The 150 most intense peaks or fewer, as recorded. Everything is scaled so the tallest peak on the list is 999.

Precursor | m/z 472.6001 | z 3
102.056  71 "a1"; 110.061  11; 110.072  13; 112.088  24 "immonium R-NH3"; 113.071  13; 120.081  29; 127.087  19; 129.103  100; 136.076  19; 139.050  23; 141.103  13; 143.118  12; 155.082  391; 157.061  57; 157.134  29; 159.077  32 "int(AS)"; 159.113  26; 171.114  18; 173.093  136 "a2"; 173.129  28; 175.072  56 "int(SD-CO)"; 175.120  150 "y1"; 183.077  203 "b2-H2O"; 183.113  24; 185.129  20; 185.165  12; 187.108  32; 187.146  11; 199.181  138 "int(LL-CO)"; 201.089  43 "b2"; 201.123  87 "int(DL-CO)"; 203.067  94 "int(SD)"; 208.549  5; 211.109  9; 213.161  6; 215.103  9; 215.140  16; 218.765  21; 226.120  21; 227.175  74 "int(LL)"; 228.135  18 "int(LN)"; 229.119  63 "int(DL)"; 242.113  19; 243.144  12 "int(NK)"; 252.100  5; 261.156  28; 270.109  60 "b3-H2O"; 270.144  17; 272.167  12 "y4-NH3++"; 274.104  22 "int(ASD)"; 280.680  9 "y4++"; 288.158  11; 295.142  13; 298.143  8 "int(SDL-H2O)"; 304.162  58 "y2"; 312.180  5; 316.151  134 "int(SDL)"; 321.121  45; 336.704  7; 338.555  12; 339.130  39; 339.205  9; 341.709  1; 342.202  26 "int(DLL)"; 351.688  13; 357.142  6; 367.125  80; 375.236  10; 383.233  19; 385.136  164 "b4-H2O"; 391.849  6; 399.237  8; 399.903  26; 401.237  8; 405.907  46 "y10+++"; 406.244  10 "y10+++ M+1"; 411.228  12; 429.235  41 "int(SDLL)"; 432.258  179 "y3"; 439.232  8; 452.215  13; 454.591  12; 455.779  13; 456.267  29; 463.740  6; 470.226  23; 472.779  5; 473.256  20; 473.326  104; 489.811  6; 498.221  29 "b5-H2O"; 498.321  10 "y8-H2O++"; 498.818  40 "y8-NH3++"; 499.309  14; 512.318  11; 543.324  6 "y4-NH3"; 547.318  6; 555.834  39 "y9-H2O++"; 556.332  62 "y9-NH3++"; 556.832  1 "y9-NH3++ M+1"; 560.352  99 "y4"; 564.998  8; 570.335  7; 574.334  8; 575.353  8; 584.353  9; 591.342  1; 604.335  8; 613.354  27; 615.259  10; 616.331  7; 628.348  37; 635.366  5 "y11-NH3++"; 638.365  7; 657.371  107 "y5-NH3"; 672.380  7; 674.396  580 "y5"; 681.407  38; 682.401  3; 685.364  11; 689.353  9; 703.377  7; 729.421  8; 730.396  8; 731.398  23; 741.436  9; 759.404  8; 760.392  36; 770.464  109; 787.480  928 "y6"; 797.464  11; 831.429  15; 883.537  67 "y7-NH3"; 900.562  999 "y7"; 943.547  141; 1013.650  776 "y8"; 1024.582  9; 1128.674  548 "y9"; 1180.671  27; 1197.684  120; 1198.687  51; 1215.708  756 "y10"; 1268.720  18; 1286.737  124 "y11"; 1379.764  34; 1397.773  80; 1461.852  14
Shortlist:
1) EASDLLLNKKER - 0.99
Calculated monoisotopic mass: 1414.7780 Da
Share of listed intensity explained: 73%
Cleavages seen: 11 of 11
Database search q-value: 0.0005

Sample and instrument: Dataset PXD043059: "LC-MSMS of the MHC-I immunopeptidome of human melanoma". Origin (species): Homo sapiens. Sample details: extract: MHC class I immunoprecipitated peptides. These are peptides measured without any protease digest. These spectra were measured on orbitrap.